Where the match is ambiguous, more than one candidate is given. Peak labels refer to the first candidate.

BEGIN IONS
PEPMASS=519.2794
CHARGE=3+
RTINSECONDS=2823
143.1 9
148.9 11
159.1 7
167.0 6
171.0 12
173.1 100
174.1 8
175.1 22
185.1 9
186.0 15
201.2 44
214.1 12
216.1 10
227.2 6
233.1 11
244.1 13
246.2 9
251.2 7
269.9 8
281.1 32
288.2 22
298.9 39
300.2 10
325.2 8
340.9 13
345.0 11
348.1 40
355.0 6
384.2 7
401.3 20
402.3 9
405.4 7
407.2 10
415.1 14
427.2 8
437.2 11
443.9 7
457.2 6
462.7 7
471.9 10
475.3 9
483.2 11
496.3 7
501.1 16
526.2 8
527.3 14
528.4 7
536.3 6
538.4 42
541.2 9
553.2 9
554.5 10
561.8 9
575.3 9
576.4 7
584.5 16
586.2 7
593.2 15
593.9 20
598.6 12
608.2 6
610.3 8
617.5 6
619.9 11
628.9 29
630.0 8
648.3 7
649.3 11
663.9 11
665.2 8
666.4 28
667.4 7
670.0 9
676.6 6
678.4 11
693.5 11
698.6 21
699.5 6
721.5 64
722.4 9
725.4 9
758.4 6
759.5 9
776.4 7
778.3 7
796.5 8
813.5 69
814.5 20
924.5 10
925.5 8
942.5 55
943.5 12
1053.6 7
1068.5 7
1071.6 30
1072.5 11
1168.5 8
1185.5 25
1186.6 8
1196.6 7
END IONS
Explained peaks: 175.1: y1 +R, 288.2: y2 +L, 401.3: y3 +I, 538.4: y4 +H, 666.4: y5 +Q, 813.5: y6 +F, 407.2: y6++, 942.5: y7 +E, 471.9: y7++, 1071.6: y8 +E, 536.3: y8++, 1185.5: y9 +N, 593.2: y9++, 628.9: y10++ +A, 678.4: y11++ +V, 201.2: b2 +SL, 300.2: b3 +V, 796.5: y6-NH3, 924.5: y7-H2O, 462.7: y7-H2O++, 298.9: b6-H2O++, 173.1: a2, 667.4: y5 isotope, 814.5: y6 isotope, 943.5: y7 isotope, 1072.5: y8 isotope, 1186.6: y9 isotope
Candidate sequences: {"SLVANEEFQHILR": "confident"}
Modifications: none
Formula: C69H110N20O21
Calculated mass: 1554.8154 Da
Intensity explained: 46%
Bonds covered: 11 of 12
Measured neutral mass: 1554.816 Da

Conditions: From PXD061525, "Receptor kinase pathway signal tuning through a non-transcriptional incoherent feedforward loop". The sample was sourced from Arabidopsis thaliana. Sample details: treatment: CLE45 peptide; material: roots; dose: 20 nM; time: 3 h treatment; extract: anti-GFP immunoprecipitate, gel lane 15-250 kDa. Proteolysis: trypsin. Instrument | Orbitrap Fusion. MS2 resolution: low (0.5 m/z tolerance).